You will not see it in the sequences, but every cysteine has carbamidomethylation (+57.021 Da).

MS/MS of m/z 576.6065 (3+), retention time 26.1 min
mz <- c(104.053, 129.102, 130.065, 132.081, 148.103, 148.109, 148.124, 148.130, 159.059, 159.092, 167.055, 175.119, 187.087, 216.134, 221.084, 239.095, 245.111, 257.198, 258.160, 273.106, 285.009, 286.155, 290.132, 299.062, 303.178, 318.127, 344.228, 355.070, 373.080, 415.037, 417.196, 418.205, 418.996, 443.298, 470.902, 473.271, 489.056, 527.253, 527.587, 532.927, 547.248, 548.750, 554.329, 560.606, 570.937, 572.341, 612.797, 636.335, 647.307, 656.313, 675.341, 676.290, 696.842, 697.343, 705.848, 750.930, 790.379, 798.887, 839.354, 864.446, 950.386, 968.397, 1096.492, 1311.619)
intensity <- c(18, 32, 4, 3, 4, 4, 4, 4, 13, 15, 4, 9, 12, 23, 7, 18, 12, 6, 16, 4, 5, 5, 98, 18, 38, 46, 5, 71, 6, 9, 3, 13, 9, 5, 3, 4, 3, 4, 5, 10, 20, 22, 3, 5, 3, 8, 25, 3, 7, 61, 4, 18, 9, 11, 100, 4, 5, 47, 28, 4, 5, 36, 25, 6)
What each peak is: 175.119 -> y1 +R, 303.178 -> y3 +GA, 418.205 -> y4 +D, 547.248 -> y5 +E, 676.290 -> y6 +E, 839.354 -> y7 +Y, 968.397 -> y8 +E, 1096.492 -> y9 +K, 548.750 -> y9²⁺, 612.797 -> y10²⁺ +K, 1311.619 -> y11 +S, 656.313 -> y11²⁺, 705.848 -> y12²⁺ +V, 470.902 -> y12³⁺, 798.887 -> y13²⁺ +W, 532.927 -> y13³⁺, 318.127 -> b2 +MW, 417.196 -> b3 +V, 286.155 -> y3-NH3, 950.386 -> y8-H2O, 696.842 -> y12-H2O²⁺, 790.379 -> y13-NH3²⁺, 290.132 -> a2, 570.937 -> precursor-NH3³⁺, 216.134 -> int. SK, 257.198 -> int. KK, 344.228 -> int. SKK, 443.298 -> int. VSKK, 473.271 -> int. SKKE, 104.053 -> imm(M), 159.092 -> imm(W), 697.343 -> y12-H2O²⁺ iso1
Sequence: MWVSKKEYEEDGAR
Confidence: high, 99%
Other candidates: none
Modified residues: none
Elemental formula: C75H114N20O25S
Theoretical neutral mass: 1726.7985 Da
Mass error: -0.5 ppm
Explained intensity: 70%
Bonds covered: 12 of 13
Protein: Alpha-centractin (ACTR1A, P61163)
Organism: Homo sapiens
Residues whose order the peaks leave open: G12-A13

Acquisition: organism=Homo sapiens. Experimental condition: run type: fraction series; material: purified dynactin complex from brain; treatment: BS3 crosslinking; dose: 1.5 mM BS3; time: 2 hours crosslinking at 4 °C; extract: strong cation exchange crosslink enrichment; fraction: SCX fractions 22-23. Protease for the digest: trypsin. For these measurements the instrument was Orbitrap Fusion Lumos.